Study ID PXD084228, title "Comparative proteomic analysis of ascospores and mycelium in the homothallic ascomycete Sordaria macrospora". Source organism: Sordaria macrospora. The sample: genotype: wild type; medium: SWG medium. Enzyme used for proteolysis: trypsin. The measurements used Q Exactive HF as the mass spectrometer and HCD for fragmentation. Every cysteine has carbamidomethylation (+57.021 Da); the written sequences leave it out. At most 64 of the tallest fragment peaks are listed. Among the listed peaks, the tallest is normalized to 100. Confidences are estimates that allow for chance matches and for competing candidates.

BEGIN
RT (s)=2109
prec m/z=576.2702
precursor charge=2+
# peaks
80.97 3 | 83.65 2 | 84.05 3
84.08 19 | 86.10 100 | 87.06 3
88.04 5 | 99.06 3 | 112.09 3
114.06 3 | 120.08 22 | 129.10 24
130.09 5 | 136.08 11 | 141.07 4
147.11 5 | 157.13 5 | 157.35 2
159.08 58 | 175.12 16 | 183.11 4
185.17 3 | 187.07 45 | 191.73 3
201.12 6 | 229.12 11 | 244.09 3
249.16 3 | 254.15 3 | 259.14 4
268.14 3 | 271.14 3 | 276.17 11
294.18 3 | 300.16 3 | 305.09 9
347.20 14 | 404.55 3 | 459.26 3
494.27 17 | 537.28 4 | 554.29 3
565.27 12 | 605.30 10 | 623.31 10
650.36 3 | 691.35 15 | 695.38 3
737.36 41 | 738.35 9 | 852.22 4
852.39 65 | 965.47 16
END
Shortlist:
* DALDNT(fo)FATR	0.90
Modified residues: formylation on T6 | Elemental formula: C48H74N14O19 | Matched intensity: 72% | Bonds covered: 8 of 9 | Protein match: 40S ribosomal protein S4 (SMACR_05267, A0A8S9A292) | Neutral mass: 1150.526 Da | Order not fixed by the main ion series: D1-A2
Peaks accounted for: 86.10 L/I immonium, 852.39 y7, 159.08 a2, 187.07 b2, 737.36 y6, 120.08 F immonium, 494.27 y4, 965.47 y8, 175.12 y1, 347.20 y3, 229.12 internal-LD, 276.17 y2, 623.31 y5, 605.30 y5-H2O, 201.12 internal-LD-CO, 88.04 a1, 259.14 y2-NH3, 300.16 b3, 87.06 N immonium, 112.09 R-NH3 immonium, 244.09 internal-NT(fo)